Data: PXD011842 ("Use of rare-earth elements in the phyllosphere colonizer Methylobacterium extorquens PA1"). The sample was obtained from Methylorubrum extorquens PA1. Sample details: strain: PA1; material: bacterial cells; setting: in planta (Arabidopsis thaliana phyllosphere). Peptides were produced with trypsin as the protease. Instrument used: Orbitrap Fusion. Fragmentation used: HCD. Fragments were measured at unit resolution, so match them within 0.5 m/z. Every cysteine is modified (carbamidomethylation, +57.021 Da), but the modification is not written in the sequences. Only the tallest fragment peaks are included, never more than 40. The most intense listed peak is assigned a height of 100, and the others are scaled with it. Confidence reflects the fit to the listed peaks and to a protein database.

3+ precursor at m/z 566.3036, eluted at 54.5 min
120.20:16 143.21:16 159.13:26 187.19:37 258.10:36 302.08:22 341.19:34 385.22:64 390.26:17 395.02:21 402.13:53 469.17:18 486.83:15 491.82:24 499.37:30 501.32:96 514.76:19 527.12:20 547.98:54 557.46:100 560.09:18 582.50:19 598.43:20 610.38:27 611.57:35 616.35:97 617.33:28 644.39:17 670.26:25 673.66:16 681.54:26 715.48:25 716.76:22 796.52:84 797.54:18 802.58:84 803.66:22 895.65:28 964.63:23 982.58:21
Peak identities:
501.32,y5
616.35,y6
715.48,y7
802.58,y8
385.22,b3
610.38,b5
681.54,b6
341.19,b6^2
796.52,b7
895.65,b8
982.58,b9
491.82,b9^2
598.43,y6-H2O
964.63,b9-H2O
402.13,y4 or y8^2
617.33,y6 13C
797.54,b7 13C
803.66,y8 13C
Leading candidate: RLDPQADVSVDVGLGR, confident
Mods: none
Chemical formula: C71H121N23O25
Monoisotopic mass: 1695.8904 Da
Backbone bonds with an ion: 8 of 15
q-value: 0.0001
Precursor neutral mass: 1695.889 Da
Order not shown by the fragments: R1-D3, P4-Q5, V12-R16